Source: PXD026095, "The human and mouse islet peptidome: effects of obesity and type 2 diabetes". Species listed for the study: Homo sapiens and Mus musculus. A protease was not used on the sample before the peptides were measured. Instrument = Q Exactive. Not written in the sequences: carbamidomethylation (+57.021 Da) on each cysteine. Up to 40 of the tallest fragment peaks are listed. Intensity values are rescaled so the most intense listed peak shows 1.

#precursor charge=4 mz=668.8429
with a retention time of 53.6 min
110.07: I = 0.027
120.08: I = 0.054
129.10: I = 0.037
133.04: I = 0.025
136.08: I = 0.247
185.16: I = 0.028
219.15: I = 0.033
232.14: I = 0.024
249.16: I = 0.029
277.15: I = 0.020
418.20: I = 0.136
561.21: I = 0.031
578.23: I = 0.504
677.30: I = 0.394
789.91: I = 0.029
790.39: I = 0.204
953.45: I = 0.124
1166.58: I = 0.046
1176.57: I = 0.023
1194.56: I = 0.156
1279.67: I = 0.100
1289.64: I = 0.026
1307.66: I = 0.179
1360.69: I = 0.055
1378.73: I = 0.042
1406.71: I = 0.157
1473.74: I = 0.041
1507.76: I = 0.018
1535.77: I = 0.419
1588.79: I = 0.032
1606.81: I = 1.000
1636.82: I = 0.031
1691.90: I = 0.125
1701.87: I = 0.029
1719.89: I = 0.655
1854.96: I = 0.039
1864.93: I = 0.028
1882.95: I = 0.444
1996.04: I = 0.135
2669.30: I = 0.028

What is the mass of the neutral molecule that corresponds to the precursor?
That works out to 2671.342 Da: (m/z − 1.00728) × 4.

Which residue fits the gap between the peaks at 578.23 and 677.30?
Spacing 99.07 -> valine (V), residue mass 99.07.

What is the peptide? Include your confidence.
FVKQHLCGSHLVEALYLVCGERG
Match probability: 0.99

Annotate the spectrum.
ion	m/z
y2	232.14
y4	418.20
y5	578.23
y6	677.30
y7	790.39
y8	953.45
b11	1307.66
b13	1535.77
b14	1606.81
b15	1719.89
b16	1882.95
b17	1996.04
y5-17	561.21
b10-18	1176.57
b11-18	1289.64
b14-18	1588.79
b15-18	1701.87
b16-18	1864.93
a2	219.15
a11	1279.67
a15	1691.90
a16	1854.96
LY-28 internal	249.16
LY internal	277.15
immonium H	110.07
immonium F	120.08
immonium C(cam)	133.04
immonium Y	136.08

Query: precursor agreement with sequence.
Calculation gives m/z 668.8414, hence an error of +2.3 ppm.